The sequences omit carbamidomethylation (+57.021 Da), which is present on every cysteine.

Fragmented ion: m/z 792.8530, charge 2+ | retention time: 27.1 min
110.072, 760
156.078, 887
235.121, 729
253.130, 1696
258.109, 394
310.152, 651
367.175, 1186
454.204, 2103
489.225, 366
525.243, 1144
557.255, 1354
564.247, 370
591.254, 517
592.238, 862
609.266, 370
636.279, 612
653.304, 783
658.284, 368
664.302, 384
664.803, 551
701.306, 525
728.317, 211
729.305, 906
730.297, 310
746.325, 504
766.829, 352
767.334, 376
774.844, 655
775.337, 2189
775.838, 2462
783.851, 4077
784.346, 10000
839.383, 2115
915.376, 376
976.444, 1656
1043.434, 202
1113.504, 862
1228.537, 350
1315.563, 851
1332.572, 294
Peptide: QEVDHHWQASGGPH
ID confidence: confident
Molecular formula: C68H93N23O22
Calculated monoisotopic mass: 1583.6866 Da
Precursor error: +3.1 ppm
Explained intensity: 82%
Neutral mass: 1583.691 Da
Fragment assignments:
- 110.072: H immonium
- 156.078: y1
- 235.121: y2-H2O
- 253.130: y2
- 258.109: b2
- 310.152: y3
- 367.175: y4
- 454.204: y5
- 489.225: internal VDHH
- 525.243: y6
- 557.255: y10++
- 591.254: b5-H2O
- 592.238: b5-NH3
- 609.266: b5
- 636.279: y7-NH3
- 653.304: y7
- 658.284: b12-NH3++
- 664.302: y12++
- 664.803: y12++ 13C
- 728.317: b6-H2O
- 729.305: b6-NH3
- 746.325: b6
- 783.851: p-H2O++
- 784.346: p-NH3++
- 839.383: y8
- 915.376: b7-NH3
- 976.444: y9
- 1043.434: b8-NH3
- 1113.504: y10
- 1228.537: y11
- 1332.572: b12

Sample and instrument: The sample material stems from Homo sapiens. The fragmentation method was HCD.